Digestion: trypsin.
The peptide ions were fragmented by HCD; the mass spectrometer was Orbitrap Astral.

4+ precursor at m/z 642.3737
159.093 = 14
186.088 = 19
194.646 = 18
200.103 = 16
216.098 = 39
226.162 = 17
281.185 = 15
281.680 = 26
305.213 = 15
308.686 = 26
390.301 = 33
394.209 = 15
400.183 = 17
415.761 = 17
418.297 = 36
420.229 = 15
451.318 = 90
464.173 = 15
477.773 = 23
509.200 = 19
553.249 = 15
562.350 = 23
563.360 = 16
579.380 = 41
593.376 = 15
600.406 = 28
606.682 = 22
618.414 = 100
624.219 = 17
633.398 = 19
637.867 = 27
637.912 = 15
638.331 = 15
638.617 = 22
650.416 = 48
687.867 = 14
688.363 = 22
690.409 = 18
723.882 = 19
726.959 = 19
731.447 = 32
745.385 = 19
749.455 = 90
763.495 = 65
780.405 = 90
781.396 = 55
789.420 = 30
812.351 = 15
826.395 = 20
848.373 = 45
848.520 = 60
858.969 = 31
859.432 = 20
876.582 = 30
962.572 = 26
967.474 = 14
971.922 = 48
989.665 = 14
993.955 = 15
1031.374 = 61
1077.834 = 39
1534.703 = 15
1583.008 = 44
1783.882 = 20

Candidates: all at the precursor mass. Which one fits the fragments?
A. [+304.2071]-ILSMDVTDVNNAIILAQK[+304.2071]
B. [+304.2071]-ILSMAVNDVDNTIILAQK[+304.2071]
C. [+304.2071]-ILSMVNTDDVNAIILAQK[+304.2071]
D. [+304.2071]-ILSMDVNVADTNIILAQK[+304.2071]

Best fit: C
Matched fragment ions of the b and y series: 10 for A, 10 for B, 12 for C and 10 for D.

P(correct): 99%
Matched peaks:
- NA internal, 186.088
- AQ internal, 200.103
- NT internal, 216.098
- y1++, 226.162
- y2-NH3++, 281.680
- tag ion, 305.213
- a1, 390.301
- DVNA internal, 400.183
- b1, 418.297
- y1, 451.318
- y2-NH3, 562.350
- y2, 579.380
- b3-H2O, 600.406
- b3, 618.414
- precursor-H2O++++, 637.867
- y3, 650.416
- b4-H2O, 731.447
- b4, 749.455
- y4, 763.495
- b5, 848.520
- y5, 876.582
- b6, 962.572
- y6, 989.665